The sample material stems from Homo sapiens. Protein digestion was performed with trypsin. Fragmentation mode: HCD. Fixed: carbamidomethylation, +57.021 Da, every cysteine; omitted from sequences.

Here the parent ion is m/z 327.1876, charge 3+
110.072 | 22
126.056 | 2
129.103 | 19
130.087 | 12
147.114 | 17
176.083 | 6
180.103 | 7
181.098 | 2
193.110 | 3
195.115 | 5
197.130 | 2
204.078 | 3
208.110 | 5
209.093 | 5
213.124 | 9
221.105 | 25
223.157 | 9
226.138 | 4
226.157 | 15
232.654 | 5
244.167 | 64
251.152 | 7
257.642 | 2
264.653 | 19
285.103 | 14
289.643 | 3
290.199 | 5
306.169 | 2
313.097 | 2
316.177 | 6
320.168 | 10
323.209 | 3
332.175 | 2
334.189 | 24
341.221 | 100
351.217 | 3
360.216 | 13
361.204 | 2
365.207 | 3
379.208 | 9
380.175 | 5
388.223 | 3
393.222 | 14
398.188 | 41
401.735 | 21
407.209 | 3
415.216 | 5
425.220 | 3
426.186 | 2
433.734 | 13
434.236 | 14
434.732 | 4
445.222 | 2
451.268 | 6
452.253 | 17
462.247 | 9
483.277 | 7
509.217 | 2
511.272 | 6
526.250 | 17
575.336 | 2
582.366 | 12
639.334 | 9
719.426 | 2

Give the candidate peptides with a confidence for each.
LM(+15.99)HIQPPK
How sure: very high
Competing matches: none close

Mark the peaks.
  147.114 y1
  244.167 y2
  341.221 y3
  582.366 y5
  719.426 y6
  360.216 y6^2
  433.734 y7^2
  398.188 b3
  511.272 b4
  639.334 b5
  320.168 b5^2
  129.103 y1-H2O
  130.087 y1-NH3
  226.157 y2-H2O
  323.209 y3-H2O
  451.268 y4-H2O
  452.253 y4-NH3
  401.735 y7-CH4SO^2
  425.220 y7-NH3^2
  197.130 b2-CH4SO
  334.189 b3-CH4SO
  380.175 b3-H2O
  575.336 b5-CH4SO
  483.277 a4
  195.115 internal PP
  223.157 internal HI-CO
  251.152 internal HI
  285.103 internal M(+15.99)H
  379.208 internal HIQ
  526.250 internal M(+15.99)HIQ
  110.072 H immonium

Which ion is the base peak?
At m/z 341.221: y3, corresponding to the last 3 residues (PPK), charge 1+.

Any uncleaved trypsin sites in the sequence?
Zero.

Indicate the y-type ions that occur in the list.
y1, y2, y3, y5, y6 and y7.

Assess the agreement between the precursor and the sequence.
m/z (calc) = 327.1846; error = +9.1 ppm.